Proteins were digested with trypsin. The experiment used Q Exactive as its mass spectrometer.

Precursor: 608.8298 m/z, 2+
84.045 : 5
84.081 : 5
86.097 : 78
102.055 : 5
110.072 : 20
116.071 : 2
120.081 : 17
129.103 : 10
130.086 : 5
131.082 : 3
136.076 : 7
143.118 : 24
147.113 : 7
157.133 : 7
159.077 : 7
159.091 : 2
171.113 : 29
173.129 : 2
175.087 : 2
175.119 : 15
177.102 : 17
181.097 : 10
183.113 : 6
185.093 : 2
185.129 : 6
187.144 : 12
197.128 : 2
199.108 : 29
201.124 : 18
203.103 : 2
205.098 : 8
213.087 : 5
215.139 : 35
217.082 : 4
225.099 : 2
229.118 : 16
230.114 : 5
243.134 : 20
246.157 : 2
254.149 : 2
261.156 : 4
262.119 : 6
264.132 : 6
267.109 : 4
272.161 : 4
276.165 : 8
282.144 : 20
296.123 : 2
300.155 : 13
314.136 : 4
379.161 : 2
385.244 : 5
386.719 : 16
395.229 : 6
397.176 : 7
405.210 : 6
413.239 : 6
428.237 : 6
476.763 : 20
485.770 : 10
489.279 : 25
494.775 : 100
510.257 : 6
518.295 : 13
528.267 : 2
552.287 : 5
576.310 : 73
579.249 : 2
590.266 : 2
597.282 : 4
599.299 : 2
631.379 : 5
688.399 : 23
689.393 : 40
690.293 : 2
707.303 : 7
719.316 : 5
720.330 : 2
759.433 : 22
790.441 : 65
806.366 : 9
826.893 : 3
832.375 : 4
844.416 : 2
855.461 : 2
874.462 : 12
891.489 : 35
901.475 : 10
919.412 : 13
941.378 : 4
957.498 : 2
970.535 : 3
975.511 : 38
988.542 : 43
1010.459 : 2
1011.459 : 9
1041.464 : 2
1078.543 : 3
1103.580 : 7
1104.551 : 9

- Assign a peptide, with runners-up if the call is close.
  IDPTTLSGSVAR
Estimated confidence: very high

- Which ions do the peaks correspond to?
  175.119 is y1+ | 246.157 is y2+ | 489.279 is y5+ | 576.310 is y6+ | 689.393 is y7+ | 790.441 is y8+ | 891.489 is y9+ | 988.542 is y10+ | 494.775 is y10++ | 552.287 is y11++ | 229.118 is b2+ | 528.267 is b5+ | 386.719 is y8-H2O++ | 874.462 is y9-NH3+ | 970.535 is y10-H2O+ | 485.770 is y10-H2O++ | 510.257 is b5-H2O+ | 201.124 is a2+ | 143.118 is VA-CO internal | 171.113 is VA internal | 181.097 is PT-H2O internal | 185.093 is DP-CO internal | 187.144 is TL-CO internal | 197.128 is TL-H2O internal | 199.108 is PT internal | 203.103 is TT internal | 213.087 is DP internal | 215.139 is TL internal | 282.144 is PTT-H2O internal | 296.123 is DPT-H2O internal | 300.155 is PTT internal | 314.136 is DPT internal | 413.239 is PTTL internal | 86.097 is Imm-L/I